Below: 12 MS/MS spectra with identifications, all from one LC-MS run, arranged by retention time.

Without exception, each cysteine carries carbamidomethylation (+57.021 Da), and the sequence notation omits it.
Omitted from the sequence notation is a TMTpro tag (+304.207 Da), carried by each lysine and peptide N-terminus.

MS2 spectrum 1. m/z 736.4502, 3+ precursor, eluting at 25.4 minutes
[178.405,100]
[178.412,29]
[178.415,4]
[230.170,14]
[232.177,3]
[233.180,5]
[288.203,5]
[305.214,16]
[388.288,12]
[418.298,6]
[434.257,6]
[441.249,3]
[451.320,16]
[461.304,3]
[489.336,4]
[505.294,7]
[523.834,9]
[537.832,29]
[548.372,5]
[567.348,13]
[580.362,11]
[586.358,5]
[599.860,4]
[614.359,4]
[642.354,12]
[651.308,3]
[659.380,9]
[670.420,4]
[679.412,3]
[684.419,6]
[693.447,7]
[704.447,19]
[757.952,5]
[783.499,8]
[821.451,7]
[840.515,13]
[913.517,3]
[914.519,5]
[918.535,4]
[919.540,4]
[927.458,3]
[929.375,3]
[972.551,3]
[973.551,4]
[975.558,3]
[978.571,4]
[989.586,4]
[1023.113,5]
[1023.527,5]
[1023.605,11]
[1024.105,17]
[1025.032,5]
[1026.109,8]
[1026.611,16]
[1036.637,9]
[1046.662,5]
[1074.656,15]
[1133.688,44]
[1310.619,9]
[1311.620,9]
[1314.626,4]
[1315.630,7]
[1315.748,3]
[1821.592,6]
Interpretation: EAHKPPVFIEK - confident
Modifications: only the fixed ones; Elemental formula: C85[13C]21H170N18[15N]6O25
Marked peaks:
305.214,intact tag
434.257,b1
441.249,PPVF internal
451.320,y1
505.294,b2
537.832,b4^2
567.348,y7^2
580.362,y2
586.358,b5^2
614.359,a3
642.354,b3
684.419,b7^2
693.447,y3
757.952,b8^2
783.499,y8^2
840.515,y4
1036.637,y6
1046.662,a4
1074.656,b4
1133.688,y7

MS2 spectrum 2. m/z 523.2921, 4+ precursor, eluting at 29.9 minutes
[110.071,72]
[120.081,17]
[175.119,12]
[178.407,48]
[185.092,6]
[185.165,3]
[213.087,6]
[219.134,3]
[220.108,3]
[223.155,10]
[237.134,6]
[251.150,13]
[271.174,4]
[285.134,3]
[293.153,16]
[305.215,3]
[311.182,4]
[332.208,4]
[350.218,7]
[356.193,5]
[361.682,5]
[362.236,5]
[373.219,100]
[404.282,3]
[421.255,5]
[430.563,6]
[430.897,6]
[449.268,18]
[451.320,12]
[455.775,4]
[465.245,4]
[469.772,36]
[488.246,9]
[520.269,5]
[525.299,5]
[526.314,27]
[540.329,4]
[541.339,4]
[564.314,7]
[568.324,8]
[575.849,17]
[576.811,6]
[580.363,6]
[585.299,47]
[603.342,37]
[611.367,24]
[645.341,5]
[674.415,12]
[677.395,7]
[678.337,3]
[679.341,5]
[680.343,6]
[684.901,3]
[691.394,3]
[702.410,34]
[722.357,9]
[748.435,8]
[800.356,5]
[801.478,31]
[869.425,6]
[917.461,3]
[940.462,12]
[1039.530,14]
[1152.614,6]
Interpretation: GSPGVVHLVAFHPDPTR - confident
Modifications: only the fixed ones; Elemental formula: C89[13C]7H149N25[15N]2O25
Marked peaks:
110.071,imm. H
120.081,imm. F
175.119,y1
185.092,SP internal
213.087,PD internal
223.155,HL-CO internal
237.134,VH internal
251.150,HL internal
285.134,FH internal
293.153,y5^2
305.215,intact tag
350.218,VHL internal
356.193,y3-NH3
361.682,y6^2
362.236,b1
373.219,y3
421.255,HLVA internal
430.563,y11^3
430.897,y11^3+i
449.268,b2
469.772,b7^2
488.246,y4
520.269,y9^2
526.314,b8^2
575.849,b9^2
576.811,y10^2
585.299,y5
603.342,b4
611.367,b10^2
645.341,y11^2
674.415,a5
684.901,b11^2
702.410,b5
722.357,y6
801.478,b6
869.425,y7
940.462,y8
1039.530,y9
1152.614,y10

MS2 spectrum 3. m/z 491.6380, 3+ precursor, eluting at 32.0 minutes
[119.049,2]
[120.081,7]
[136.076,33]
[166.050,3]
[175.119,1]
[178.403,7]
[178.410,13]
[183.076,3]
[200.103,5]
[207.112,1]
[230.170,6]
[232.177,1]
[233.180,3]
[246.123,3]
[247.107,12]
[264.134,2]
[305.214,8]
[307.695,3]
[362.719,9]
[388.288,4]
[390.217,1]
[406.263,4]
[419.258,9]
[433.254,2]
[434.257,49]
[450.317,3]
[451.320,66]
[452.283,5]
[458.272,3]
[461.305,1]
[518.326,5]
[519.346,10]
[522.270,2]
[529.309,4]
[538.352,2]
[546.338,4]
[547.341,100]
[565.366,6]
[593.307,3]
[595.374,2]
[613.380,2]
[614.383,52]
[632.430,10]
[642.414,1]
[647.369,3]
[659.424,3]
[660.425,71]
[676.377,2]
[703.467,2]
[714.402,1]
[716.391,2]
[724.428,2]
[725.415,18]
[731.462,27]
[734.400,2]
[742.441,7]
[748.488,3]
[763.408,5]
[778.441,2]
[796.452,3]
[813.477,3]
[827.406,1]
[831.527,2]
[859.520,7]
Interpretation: ELLAQYK - confident
Modifications: only the fixed ones; Elemental formula: C56[13C]14H115N11[15N]4O18
Marked peaks:
136.076,imm. Y
200.103,AQ internal
305.214,intact tag
307.695,y2^2
406.263,a1
434.257,b1
451.320,y1
519.346,a2
547.341,b2
614.383,y2
632.430,a3
642.414,b3-H2O
660.425,b3
703.467,a4
724.428,y3-H2O
725.415,y3-NH3
731.462,b4
742.441,y3
796.452,y4-NH3
813.477,y4
831.527,a5
859.520,b5

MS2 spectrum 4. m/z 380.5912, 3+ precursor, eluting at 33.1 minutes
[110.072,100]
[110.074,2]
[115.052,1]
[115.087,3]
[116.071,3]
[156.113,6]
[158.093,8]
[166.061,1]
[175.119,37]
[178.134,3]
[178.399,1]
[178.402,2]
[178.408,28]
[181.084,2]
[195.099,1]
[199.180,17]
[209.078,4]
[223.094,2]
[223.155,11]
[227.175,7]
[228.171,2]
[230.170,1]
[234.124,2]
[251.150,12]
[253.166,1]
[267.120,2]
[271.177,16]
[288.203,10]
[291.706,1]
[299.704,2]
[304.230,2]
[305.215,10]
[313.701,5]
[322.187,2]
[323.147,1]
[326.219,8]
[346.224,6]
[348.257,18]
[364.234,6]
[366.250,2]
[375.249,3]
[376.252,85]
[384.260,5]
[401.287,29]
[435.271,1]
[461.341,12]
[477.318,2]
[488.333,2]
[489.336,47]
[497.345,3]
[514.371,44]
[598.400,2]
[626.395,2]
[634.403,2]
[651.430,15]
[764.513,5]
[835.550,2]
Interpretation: AIHLLLR - confident
Modifications: only the fixed ones; Elemental formula: C47[13C]7H95N13[15N]2O11
Marked peaks:
110.072,imm. H
158.093,y1-NH3
175.119,y1
199.180,LL-CO internal
223.155,IH-CO internal
227.175,LL internal
251.150,IH internal
271.177,y2-NH3
288.203,y2
305.215,intact tag
313.701,b3^2
326.219,y5^2
348.257,a1
364.234,IHL internal
376.252,b1
384.260,y3-NH3
401.287,y3
461.341,a2
477.318,IHLL internal
489.336,b2
497.345,y4-NH3
514.371,y4
598.400,a3
626.395,b3
634.403,y5-NH3
651.430,y5
764.513,y6

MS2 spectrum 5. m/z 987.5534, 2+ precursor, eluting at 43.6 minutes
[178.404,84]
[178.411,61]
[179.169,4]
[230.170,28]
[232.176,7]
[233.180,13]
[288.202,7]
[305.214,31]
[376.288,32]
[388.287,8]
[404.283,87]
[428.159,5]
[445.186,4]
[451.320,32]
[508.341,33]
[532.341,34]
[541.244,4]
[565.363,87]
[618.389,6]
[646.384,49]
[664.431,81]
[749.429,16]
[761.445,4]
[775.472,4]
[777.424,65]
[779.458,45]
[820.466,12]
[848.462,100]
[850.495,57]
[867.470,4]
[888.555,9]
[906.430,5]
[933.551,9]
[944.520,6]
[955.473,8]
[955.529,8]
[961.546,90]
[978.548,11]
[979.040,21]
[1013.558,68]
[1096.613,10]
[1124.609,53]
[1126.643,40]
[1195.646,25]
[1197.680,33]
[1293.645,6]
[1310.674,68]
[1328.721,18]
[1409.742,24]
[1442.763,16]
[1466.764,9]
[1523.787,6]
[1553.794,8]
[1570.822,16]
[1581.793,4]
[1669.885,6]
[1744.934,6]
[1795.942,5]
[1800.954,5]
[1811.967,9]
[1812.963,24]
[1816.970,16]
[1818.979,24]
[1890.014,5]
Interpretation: VQNMALYADVGGK - confident
Modifications: only the fixed ones; Elemental formula: C75[13C]14H146N18[15N]4O25S
Marked peaks:
305.214,intact tag
376.288,a1
404.283,b1
445.186,QNMA internal
451.320,y1
508.341,y2
532.341,b2
565.363,y3
618.389,a3
646.384,b3
664.431,y4
749.429,a4
761.445,y5-H2O
777.424,b4
779.458,y5
820.466,a5
848.462,b5
850.495,y6
933.551,a6
944.520,b6-NH3
961.546,b6
978.548,p-H2O^2
979.040,p-NH3^2
1013.558,y7
1096.613,a7
1124.609,b7
1126.643,y8
1195.646,b8
1197.680,y9
1293.645,b9-NH3
1310.674,b9
1328.721,y10
1409.742,b10
1442.763,y11
1466.764,b11
1523.787,b12
1553.794,y12-NH3
1570.822,y12

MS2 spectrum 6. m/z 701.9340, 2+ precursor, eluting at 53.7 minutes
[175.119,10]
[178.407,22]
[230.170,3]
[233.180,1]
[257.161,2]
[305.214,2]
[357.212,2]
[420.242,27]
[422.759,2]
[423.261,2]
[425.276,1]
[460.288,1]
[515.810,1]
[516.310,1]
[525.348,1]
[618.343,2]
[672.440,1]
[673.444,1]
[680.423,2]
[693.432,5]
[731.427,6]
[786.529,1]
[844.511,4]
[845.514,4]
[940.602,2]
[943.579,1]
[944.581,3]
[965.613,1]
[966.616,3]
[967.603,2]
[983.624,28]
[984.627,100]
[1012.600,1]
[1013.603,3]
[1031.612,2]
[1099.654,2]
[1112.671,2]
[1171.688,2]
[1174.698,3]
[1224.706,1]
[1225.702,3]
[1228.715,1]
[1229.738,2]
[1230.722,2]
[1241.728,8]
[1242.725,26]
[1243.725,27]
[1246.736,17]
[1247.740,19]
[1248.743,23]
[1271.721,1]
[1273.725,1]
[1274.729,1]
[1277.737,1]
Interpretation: DPTLLVSVVR - confident
Modifications: only the fixed ones; Elemental formula: C57[13C]7H112N14[15N]2O18
Marked peaks:
175.119,y1
257.161,y2-NH3
305.214,intact tag
420.242,b1
425.276,PTLL internal
460.288,y4
618.343,b3
672.440,y6
731.427,b4
844.511,b5
943.579,b6
965.613,y9-H2O
983.624,y9
1012.600,b7-H2O

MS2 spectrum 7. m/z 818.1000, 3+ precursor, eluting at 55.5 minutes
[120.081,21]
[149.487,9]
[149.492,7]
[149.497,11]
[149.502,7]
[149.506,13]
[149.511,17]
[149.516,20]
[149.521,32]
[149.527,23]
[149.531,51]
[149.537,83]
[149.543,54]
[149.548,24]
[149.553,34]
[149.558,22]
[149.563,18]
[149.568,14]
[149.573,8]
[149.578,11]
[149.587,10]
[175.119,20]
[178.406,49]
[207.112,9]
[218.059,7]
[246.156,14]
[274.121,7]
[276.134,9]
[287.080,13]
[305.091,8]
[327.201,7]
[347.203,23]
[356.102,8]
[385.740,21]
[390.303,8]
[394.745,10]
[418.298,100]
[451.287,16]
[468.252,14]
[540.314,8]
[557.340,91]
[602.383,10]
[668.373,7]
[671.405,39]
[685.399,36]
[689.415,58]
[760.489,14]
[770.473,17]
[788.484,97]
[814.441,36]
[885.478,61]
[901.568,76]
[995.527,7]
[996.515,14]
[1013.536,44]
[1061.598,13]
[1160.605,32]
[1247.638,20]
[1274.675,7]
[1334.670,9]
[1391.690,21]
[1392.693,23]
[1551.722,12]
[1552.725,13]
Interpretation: LPSSVLCGSSFQAEQPITAR - confident
Modifications: only the fixed ones; Elemental formula: C100[13C]7H175N27[15N]2O34S
Marked peaks:
120.081,imm. F
175.119,y1
218.059,CG internal
246.156,y2
274.121,LC internal
276.134,FQ internal
287.080,CGS-H2O internal
305.091,CGS internal
347.203,y3
390.303,a1
418.298,b1
540.314,y5-NH3
557.340,y5
602.383,b3
668.373,y6-NH3
671.405,b4-H2O
685.399,y6
689.415,b4
760.489,a5
770.473,b5-H2O
788.484,b5
814.441,y7
885.478,y8
901.568,b6
995.527,y9-H2O
996.515,y9-NH3
1013.536,y9
1061.598,b7
1160.605,y10
1247.638,y11
1274.675,b10-H2O
1334.670,y12
1391.690,y13
1392.693,y13+i
1551.722,y14
1552.725,y14+i

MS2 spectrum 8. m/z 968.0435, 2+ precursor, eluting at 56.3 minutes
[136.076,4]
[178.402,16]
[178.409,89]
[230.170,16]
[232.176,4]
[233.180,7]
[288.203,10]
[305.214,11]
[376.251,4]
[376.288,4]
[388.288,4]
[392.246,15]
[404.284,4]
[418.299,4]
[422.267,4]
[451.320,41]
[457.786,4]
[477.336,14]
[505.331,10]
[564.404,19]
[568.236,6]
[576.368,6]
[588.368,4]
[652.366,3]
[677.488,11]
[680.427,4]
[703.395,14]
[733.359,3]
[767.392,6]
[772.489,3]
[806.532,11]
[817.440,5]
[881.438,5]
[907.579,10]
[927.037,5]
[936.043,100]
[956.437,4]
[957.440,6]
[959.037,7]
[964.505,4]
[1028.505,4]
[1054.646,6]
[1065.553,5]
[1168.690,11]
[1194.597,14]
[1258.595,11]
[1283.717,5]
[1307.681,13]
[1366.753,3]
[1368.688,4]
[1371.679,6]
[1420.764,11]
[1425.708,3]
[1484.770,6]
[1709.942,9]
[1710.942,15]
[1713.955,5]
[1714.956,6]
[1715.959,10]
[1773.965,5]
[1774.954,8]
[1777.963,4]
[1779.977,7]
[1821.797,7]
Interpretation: SIM(+15.99)DNFTEIIK - confident
Modifications: oxidation on M3; Elemental formula: C74[13C]14H145N15[15N]4O26S
Marked peaks:
305.214,intact tag
392.246,b1
451.320,y1
477.336,a2
505.331,b2
564.404,y2
588.368,b3-CH4SO
652.366,b3
677.488,y3
703.395,b4-CH4SO
767.392,b4
806.532,y4
817.440,b5-CH4SO
881.438,b5
907.579,y5
936.043,p-CH4SO^2
959.037,p-H2O^2
964.505,b6-CH4SO
1028.505,b6
1054.646,y6
1065.553,b7-CH4SO
1168.690,y7
1194.597,b8-CH4SO
1258.595,b8
1283.717,y8
1307.681,b9-CH4SO
1366.753,y9-CH4SO
1371.679,b9
1420.764,b10-CH4SO
1484.770,b10

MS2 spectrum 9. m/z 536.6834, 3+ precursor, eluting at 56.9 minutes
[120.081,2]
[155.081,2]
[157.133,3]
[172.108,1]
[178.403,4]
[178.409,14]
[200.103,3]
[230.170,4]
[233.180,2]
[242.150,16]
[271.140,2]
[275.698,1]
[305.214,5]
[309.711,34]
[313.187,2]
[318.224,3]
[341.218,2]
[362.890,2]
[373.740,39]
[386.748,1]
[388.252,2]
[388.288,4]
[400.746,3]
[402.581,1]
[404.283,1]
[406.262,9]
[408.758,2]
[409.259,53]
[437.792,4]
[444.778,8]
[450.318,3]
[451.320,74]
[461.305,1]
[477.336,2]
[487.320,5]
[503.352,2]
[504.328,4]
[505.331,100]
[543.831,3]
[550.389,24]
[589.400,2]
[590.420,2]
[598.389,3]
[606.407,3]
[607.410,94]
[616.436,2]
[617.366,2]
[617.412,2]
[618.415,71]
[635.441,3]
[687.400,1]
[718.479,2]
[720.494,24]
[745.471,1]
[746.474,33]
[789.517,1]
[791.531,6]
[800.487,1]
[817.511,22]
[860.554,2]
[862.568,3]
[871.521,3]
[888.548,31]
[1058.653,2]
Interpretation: TVLQAALGVK - confident
Modifications: only the fixed ones; Elemental formula: C61[13C]14H132N14[15N]4O19
Marked peaks:
172.108,QA-CO internal
200.103,QA internal
242.150,LQ internal
271.140,QAA internal
275.698,y2^2
305.214,intact tag
313.187,LQA internal
341.218,VLQ internal
406.262,b1
451.320,y1
477.336,a2
487.320,b2-H2O
505.331,b2
550.389,y2
589.400,y3-H2O
590.420,a3
607.410,y3
618.415,b3
718.479,a4
720.494,y4
746.474,b4
789.517,a5
791.531,y5
800.487,b5-NH3
817.511,b5
860.554,a6
862.568,y6
871.521,b6-NH3
888.548,b6
1058.653,b8

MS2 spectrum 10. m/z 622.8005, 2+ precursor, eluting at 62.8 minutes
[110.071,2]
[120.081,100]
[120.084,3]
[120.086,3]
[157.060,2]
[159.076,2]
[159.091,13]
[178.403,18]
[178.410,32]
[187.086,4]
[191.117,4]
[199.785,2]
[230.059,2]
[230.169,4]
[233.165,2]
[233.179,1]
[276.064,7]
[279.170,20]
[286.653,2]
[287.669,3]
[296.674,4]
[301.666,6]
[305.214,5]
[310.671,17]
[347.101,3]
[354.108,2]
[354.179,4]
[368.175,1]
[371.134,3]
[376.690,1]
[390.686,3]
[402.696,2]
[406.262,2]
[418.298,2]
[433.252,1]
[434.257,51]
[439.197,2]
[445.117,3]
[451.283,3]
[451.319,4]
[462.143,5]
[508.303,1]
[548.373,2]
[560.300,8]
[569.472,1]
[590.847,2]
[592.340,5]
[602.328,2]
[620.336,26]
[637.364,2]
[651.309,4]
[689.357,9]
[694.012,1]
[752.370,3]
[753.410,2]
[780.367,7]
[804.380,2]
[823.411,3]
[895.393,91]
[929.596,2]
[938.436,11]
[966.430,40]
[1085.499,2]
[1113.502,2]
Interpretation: EWCDAFL - confident
Modifications: only the fixed ones; Elemental formula: C51[13C]7H82N10[15N]2O16S
Marked peaks:
120.081,imm. F
159.091,imm. W
276.064,CD internal
279.170,y2
305.214,intact tag
347.101,CDA internal
406.262,a1
434.257,b1
462.143,WCD internal
592.340,a2
602.328,b2-H2O
620.336,b2
752.370,a3
780.367,b3
895.393,b4
938.436,a5
966.430,b5
1085.499,a6
1113.502,b6

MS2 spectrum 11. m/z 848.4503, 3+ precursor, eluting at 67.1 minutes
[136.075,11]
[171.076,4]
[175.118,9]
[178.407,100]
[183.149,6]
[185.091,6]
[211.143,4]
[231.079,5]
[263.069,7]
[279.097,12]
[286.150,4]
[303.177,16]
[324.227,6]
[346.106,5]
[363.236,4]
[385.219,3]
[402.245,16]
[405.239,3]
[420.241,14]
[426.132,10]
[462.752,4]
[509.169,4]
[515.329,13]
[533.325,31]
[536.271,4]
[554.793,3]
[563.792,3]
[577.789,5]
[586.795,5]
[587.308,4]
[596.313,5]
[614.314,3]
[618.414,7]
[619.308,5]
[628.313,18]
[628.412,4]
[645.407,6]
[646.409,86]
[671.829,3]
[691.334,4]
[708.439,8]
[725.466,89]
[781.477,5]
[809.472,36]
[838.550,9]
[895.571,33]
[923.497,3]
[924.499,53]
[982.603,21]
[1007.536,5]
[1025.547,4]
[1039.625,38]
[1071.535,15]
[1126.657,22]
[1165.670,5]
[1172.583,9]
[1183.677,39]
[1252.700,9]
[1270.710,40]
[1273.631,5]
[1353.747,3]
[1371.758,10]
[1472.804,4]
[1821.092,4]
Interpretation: DLIYDM(+15.99)TTSGSGSGLPLLVQR - confident
Modifications: oxidation on M6; Elemental formula: C104[13C]7H184N26[15N]2O37S
Marked peaks:
136.075,imm. Y
175.118,y1
183.149,LP-CO internal
211.143,LP internal
263.069,DM(+15.99) internal
279.097,YD internal
286.150,y2-NH3
303.177,y2
324.227,LPL internal
363.236,y6^2
385.219,y3-NH3
402.245,y3
420.241,b1
426.132,YDM(+15.99) internal
515.329,y4
533.325,b2
618.414,a3
628.412,y5
646.409,b3
708.439,y6-NH3
725.466,y6
781.477,a4
809.472,b4
838.550,y7
895.571,y8
924.499,b5
982.603,y9
1007.536,b6-CH4SO
1039.625,y10
1071.535,b6
1126.657,y11
1165.670,y12-H2O
1172.583,b7
1183.677,y12
1252.700,y13-H2O
1270.710,y13
1273.631,b8
1353.747,y14-H2O
1371.758,y14
1472.804,y15

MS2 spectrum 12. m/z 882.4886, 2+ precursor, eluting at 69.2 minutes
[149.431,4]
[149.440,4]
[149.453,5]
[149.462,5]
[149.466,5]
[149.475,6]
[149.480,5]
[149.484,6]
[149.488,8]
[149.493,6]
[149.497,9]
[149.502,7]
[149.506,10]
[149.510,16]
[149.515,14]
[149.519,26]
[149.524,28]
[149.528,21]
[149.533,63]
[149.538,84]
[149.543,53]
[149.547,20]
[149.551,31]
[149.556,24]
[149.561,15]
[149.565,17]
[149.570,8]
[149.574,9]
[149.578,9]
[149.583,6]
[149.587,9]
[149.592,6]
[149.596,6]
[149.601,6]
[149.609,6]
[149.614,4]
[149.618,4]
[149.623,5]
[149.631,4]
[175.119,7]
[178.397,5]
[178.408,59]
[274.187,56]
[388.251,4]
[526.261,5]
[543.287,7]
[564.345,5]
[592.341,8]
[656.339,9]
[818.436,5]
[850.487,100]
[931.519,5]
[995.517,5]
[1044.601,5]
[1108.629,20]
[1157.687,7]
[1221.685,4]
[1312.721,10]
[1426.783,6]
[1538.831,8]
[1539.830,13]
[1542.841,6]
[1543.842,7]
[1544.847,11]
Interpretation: M(+15.99)GFPEIILPGDVR - probable
Modifications: oxidation on M1; Elemental formula: C74[13C]7H131N17[15N]2O22S
Marked peaks:
175.119,y1
274.187,y2
526.261,y5-NH3
543.287,y5
592.341,b3-CH4SO
656.339,b3
818.436,b5-CH4SO
850.487,p-CH4SO^2
931.519,b6-CH4SO
995.517,b6
1044.601,b7-CH4SO
1108.629,y10
1157.687,b8-CH4SO
1221.685,b8
1312.721,y12
1426.783,b11-CH4SO

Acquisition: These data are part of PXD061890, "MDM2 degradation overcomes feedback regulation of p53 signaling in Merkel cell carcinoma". The sample derives from Homo sapiens. The proteins were cleaved with trypsin. Peptides were fragmented with HCD and the spectra were recorded on Orbitrap Fusion Lumos.